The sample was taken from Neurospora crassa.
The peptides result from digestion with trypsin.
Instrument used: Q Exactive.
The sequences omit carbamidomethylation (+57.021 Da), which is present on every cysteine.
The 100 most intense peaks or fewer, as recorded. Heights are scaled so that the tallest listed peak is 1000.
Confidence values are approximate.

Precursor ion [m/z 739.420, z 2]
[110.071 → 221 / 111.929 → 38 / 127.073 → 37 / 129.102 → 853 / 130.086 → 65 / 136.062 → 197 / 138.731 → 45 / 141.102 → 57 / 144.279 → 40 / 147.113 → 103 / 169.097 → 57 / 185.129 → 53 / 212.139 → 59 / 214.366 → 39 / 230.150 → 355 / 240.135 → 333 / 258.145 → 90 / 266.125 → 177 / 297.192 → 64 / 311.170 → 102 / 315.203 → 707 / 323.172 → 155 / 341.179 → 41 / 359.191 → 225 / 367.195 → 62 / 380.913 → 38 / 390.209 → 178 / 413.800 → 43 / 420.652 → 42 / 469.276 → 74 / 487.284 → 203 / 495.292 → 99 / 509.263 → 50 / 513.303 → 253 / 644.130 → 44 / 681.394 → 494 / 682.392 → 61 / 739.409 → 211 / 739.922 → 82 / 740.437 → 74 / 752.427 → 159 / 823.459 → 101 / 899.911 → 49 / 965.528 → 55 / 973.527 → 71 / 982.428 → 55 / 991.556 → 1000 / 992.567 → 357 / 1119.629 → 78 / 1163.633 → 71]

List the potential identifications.
KETKPAAAPAPTPAK
Match confidence: near certain

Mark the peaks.
m/z 129.102: y1-H2O
m/z 130.086: y1-NH3
m/z 141.102: internal-PA-CO
m/z 147.113: y1
m/z 169.097: internal-PA
m/z 230.150: a2
m/z 240.135: b2-H2O
m/z 258.145: b2
m/z 297.192: y3-H2O
m/z 311.170: internal-PAAA
m/z 315.203: y3
m/z 341.179: b3-H2O
m/z 359.191: b3
m/z 367.195: internal-PAPT
m/z 469.276: b4-H2O
m/z 487.284: b4
m/z 495.292: y5-H2O
m/z 513.303: y5
m/z 681.394: y7
m/z 682.392: y7 13C
m/z 752.427: y8
m/z 823.459: y9
m/z 965.528: b10
m/z 973.527: y11-H2O
m/z 991.556: y11
m/z 992.567: y11 13C
m/z 1119.629: y12
m/z 1163.633: b12